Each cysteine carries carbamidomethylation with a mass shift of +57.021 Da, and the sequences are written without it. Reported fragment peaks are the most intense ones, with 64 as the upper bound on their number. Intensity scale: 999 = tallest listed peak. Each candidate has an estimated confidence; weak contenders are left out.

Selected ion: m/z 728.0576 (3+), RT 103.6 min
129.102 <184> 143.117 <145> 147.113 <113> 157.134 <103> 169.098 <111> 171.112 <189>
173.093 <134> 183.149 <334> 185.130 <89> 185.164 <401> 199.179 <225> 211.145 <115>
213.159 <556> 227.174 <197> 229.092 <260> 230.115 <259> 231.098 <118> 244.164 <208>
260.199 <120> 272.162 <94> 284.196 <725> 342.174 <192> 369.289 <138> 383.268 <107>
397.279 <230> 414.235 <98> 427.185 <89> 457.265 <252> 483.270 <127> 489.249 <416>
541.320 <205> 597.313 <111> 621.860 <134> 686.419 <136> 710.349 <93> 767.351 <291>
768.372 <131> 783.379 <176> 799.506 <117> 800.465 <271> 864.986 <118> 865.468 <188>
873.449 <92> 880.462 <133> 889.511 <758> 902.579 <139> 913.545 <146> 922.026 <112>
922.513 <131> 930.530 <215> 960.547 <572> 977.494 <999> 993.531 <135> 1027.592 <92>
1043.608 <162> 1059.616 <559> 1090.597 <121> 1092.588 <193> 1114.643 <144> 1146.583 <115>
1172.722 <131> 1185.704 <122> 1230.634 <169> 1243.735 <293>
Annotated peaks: {"977.494": "y9", "284.196": "b3", "489.249": "y9(2+)", "767.351": "y7", "1092.588": "b11", "171.112": "b2", "129.102": "y1-H2O", "783.379": "b8", "143.117": "a2", "993.531": "b10", "1090.597": "y10", "147.113": "y1", "710.349": "y6"}
ID: AVLGANPCPIVIPIGAEESFK - 0.90
Theoretical neutral mass: 2181.1504 Da
Precursor error: +0.3 ppm
Matched intensity: 27%
Backbone bonds with an ion: 9 of 20
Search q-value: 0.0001
Observed mass: 2181.151 Da
Order not fixed by the main ion series: A1-V2, G4-C8, P9-I10, P13-I14, A16-F20
Probably mixed in: IVAIVAPSILGQFK (2+, m/z 728.45): b2 213.159, b4 397.279, y8 889.511, y9 960.547, y10 1059.616, y12 1243.735

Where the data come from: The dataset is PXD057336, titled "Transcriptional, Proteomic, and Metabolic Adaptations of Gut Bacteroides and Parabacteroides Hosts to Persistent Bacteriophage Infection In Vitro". Proteolysis was carried out with trypsin. The peptide ions were fragmented by HCD; the mass spectrometer was Orbitrap Exploris 480.